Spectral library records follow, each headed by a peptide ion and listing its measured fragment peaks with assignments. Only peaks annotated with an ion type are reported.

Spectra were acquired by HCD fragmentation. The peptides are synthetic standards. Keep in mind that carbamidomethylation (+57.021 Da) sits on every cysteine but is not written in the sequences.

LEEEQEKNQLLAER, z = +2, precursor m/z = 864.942
102.055 6 immonium E
175.119 52 y1
215.139 68 a2
231.097 13 internal-EE-CO
240.098 20 internal-EQ-H2O
241.082 42 internal-EE-H2O
243.108 9 internal-NQ
243.134 83 b2
258.109 26 internal-EQ
259.092 26 internal-EE
287.134 6 y2-NH3
304.161 18 y2
354.169 9 b3-H2O
356.193 11 internal-NQL
358.172 10 y3-NH3
369.139 20 internal-EEQ-H2O
370.125 13 internal-EEE-H2O
372.176 28 b3
375.199 54 y3
387.151 14 internal-EEQ
388.134 8 internal-EEE
486.286 5 y8^2
488.282 43 y4
500.243 6 internal-QEKN
501.219 13 b4
601.367 35 y5
605.832 13 y10-H2O^2
606.324 14 y10-NH3^2
611.264 6 b5-H2O
670.352 8 y11-H2O^2
679.359 5 y11^2
712.404 12 y6-NH3
729.425 43 y6
734.873 6 y12-H2O^2
735.371 7 y12-NH3^2
743.881 8 y12^2
758.324 5 b6
799.390 5 y13-H2O^2
808.405 10 y13^2
826.443 16 y7-NH3
843.468 100 y7
856.434 5 precursor-NH3^2
954.542 10 y8-NH3
971.563 77 y8
1082.601 7 y9-H2O
1083.585 10 y9-NH3
1100.607 57 y9
1210.658 5 y10-H2O
1211.637 16 y10-NH3
1228.663 35 y10
1340.683 6 y11-NH3
1357.704 19 y11
1469.720 5 y12-NH3
1486.757 15 y12
P(correct): 99%